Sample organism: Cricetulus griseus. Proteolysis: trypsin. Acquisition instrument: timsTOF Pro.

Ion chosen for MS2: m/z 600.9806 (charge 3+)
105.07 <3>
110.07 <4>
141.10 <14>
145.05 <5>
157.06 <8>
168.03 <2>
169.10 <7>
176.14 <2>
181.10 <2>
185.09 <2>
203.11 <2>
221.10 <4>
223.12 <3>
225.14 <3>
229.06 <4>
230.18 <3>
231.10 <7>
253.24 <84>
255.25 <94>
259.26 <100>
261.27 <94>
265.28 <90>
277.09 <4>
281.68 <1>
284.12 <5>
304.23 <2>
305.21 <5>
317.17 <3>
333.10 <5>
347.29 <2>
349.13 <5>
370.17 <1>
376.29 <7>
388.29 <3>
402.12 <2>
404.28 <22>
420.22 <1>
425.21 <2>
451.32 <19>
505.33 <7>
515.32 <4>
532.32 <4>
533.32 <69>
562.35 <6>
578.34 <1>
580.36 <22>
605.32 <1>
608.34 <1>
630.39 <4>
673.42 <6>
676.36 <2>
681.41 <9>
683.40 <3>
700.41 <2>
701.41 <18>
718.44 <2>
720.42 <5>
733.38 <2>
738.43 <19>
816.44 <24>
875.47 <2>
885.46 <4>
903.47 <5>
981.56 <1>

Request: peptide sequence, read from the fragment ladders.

The neutral mass of the precursor (m/z 600.9806, 3+) is 1799.920 Da.

y ladder (C-terminus first), start = water + proton (19.018):
y1 451.32: +432.30 = K(+304.21)
y2 580.36: +129.04 = E
y3 681.41: +101.05 = T
y4 738.43: +57.02 = G
Last y ion to MH+: 1062.50 = a stretch that the mass alone does not identify

b-ion series, N-terminus onward, starting at 1.007 (a proton):
b1 404.28: +403.27 = V with the terminal +304.21
b2 533.32: +129.04 = E
b4 701.41: +168.09 = a gap that could be A + P
b5 816.44: +115.03 = D
b6 903.47: +87.03 = S

b 903.47 plus y 738.43 differs from the neutral mass plus two protons by 160.03 = C(+57.02)

Sequence with mass gaps: [+304.2071]-VE<168.09>DSC[+57.0215]GTEK[+304.2071].

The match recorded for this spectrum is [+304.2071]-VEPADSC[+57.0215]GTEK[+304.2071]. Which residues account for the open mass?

168.09 Da is PA, whose residues add up to 168.090.
Peptide mass: 1799.922 Da (calculated).

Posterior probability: 99%
Interpreted peaks:
  451.32 y1
  580.36 y2
  681.41 y3
  738.43 y4
  404.28 b1
  533.32 b2
  701.41 b4
  816.44 b5
  903.47 b6
  562.35 y2-H2O
  281.68 y2-H2O^2
  720.42 y4-H2O
  515.32 b2-H2O
  683.40 b4-H2O
  885.46 b6-H2O
  376.29 a1
  505.33 a2
  673.42 a4
  875.47 a6
  284.12 int(PAD)
  305.21 intact tag